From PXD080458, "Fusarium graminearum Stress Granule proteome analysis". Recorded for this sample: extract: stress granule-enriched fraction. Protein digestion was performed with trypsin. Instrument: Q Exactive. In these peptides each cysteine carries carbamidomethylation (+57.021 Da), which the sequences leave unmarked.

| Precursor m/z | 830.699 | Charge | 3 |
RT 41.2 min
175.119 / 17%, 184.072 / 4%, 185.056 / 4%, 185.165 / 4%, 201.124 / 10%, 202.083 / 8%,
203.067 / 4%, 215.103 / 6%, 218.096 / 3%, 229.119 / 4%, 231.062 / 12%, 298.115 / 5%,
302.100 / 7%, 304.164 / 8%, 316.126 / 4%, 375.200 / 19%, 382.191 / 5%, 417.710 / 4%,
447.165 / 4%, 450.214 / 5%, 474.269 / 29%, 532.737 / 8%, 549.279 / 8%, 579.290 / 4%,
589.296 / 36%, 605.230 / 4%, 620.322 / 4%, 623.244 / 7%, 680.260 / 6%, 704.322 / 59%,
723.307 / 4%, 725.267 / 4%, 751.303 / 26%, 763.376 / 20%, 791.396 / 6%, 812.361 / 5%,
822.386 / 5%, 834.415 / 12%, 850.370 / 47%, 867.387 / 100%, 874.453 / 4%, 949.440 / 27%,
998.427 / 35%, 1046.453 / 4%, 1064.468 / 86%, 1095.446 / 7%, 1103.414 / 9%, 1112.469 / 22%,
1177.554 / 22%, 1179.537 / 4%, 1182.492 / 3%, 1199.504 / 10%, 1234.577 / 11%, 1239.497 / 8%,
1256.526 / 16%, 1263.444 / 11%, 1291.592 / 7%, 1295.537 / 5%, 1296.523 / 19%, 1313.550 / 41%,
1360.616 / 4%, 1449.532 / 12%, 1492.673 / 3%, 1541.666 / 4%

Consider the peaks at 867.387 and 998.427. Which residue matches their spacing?
Peak-to-peak difference 131.040; matches methionine (M), residue mass 131.040.

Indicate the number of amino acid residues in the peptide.
Peptide length = 24 residues.

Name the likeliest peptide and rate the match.
DDAPSHGAVVDIGGSNMYDDVAER, very high, 99%

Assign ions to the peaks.
y1 at 175.119, int. SN-H2O at 184.072, int. DI-CO at 201.124, int. SN at 202.083, a2 at 203.067, int. VD at 215.103, int. DI at 229.119, b2 at 231.062, b3 at 302.100, y2 at 304.164, int. GGSN at 316.126, y3 at 375.200, int. PSHGA at 450.214, y4 at 474.269, b11 2+ at 532.737, int. PSHGAV at 549.279, y5 at 589.296, b6-H2O at 605.230, b6 at 623.244, b7 at 680.260, y6 at 704.322, a8 at 723.307, b8 at 751.303, b17 2+ at 812.361, b9 at 850.370, y7 at 867.387, b10 at 949.440, y8 at 998.427, b11 at 1064.468, y9-NH3 at 1095.446, y9 at 1112.469, b12 at 1177.554, y10 at 1199.504, b13 at 1234.577, y11-NH3 at 1239.497, y11 at 1256.526, b14 at 1291.592, y12-H2O at 1295.537, y12-NH3 at 1296.523, y12 at 1313.550, b15-H2O at 1360.616, b16 at 1492.673, y14 at 1541.666

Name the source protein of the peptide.
4-dimethylallyltryptophan N-methyltransferase (FUG_LOCUS684, A0A4E9DI29, Gibberella zeae), residues 5 to 28.

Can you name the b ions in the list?
b2, b3, b6, b7, b8, b9, b10, b11, b12, b13, b14, b16 and b17.

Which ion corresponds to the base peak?
Identity of m/z 867.387: y7 - the last 7 residues (YDDVAER), charge 1+.

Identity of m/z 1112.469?
Peak at m/z 1112.469, assigned y9: the last 9 residues (NMYDDVAER), charge 1+.